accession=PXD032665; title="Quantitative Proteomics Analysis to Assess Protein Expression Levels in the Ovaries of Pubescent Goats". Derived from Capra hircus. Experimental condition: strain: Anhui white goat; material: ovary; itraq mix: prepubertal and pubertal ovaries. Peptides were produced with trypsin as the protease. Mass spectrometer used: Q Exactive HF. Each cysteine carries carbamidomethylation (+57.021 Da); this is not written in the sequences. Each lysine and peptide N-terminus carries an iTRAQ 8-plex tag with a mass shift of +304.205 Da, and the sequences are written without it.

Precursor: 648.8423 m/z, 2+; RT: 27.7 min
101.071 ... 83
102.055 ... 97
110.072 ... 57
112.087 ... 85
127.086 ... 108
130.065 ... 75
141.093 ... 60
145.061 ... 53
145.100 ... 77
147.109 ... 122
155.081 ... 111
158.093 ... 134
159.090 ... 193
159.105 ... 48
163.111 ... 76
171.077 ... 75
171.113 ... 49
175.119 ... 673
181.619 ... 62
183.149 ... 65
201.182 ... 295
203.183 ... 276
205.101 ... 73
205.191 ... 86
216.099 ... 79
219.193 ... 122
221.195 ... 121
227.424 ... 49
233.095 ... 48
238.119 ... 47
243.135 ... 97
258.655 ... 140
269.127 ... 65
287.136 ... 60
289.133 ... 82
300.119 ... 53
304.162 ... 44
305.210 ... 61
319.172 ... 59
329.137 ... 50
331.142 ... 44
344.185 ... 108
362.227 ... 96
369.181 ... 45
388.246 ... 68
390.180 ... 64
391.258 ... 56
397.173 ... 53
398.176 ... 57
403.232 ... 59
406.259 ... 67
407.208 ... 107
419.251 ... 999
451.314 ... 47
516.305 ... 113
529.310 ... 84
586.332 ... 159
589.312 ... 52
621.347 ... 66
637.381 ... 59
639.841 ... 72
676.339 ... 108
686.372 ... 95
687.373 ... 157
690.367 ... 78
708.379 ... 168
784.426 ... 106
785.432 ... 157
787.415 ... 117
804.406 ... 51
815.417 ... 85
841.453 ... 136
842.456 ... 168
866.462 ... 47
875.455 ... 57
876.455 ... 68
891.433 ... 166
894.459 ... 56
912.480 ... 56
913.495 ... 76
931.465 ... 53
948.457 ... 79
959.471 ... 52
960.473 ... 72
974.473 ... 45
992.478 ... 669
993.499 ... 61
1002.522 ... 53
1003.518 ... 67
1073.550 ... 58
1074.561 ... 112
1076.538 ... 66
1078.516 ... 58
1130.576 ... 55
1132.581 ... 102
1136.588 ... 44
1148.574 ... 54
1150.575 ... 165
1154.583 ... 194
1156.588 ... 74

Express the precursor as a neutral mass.
Applying (m/z − 1.00728) × 2 yields 1295.670 Da.

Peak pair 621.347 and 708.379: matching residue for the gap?
Delta = 87.032; match: serine (S) (residue mass 87.032).

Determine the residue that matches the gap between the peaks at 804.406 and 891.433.
The separation is 87.027, consistent with serine (S) at residue mass 87.032.

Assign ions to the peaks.
mz,ion
175.119,y1 +R
304.162,y2 +E
403.232,y3 +V
589.312,y4 +W
676.339,y5 +S
804.406,y6 +Q
891.433,y7 +S
406.259,b1 +T
621.347,b3 +SQ
708.379,b4 +S
894.459,b5 +W
158.093,y1-NH3
287.136,y2-NH3
690.367,b4-H2O
876.455,b5-H2O
866.462,a5
639.841,parent-H2O(2+)
101.071,immonium Q
102.055,immonium E
112.087,immonium R-NH3
159.090,immonium W
305.210,tag ion

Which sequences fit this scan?
TSQSWVER - very strong

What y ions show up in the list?
y1, y2, y3, y4, y5, y6 and y7.